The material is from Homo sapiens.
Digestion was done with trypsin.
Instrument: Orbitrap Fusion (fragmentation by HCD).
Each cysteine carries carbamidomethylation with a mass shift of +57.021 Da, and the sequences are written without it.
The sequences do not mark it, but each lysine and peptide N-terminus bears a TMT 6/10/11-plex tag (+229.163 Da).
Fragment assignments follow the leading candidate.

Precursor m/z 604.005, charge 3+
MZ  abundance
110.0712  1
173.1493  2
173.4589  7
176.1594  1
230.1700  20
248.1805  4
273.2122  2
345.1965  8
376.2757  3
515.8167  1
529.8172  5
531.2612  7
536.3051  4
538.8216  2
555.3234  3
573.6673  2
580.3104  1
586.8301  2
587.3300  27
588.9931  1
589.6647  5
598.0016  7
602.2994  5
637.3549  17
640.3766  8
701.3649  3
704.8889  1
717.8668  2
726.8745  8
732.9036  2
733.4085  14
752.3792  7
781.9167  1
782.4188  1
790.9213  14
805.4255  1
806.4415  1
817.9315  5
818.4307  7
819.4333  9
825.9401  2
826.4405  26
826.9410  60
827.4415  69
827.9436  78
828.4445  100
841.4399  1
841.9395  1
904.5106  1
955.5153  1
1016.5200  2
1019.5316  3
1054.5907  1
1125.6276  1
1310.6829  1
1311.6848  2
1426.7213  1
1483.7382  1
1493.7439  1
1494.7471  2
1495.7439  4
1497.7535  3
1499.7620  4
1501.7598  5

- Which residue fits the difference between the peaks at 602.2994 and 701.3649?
  Gap of 99.0655 observed, consistent with residue mass 99.0684 for valine (V).

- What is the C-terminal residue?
  That is lysine (K).

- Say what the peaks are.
  y1 (376.2757), y2 (536.3051), y3 (637.3549), y4 (752.3792), y5(2+) (555.3234), y7(2+) (640.3766), y8(2+) (704.8889), y9(2+) (733.4085), b1 (345.1965), b3 (531.2612), b4 (602.2994), b5 (701.3649), b6(2+) (529.8172), b7(2+) (587.3300), b9(2+) (717.8668), parent-H2O(3+) (598.0016), cleaved tag (230.1700)

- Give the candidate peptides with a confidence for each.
  1. DGEAVKDTCK [99%]

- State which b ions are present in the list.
  b1, b3, b4, b5, b6, b7 and b9.

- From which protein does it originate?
  Defensin beta 118 (DEFB118, Q96PH6), residues 40 to 49.

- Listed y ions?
  y1, y2, y3, y4, y5, y7, y8 and y9.

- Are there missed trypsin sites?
  The chain stayed uncut after K6, which makes 1.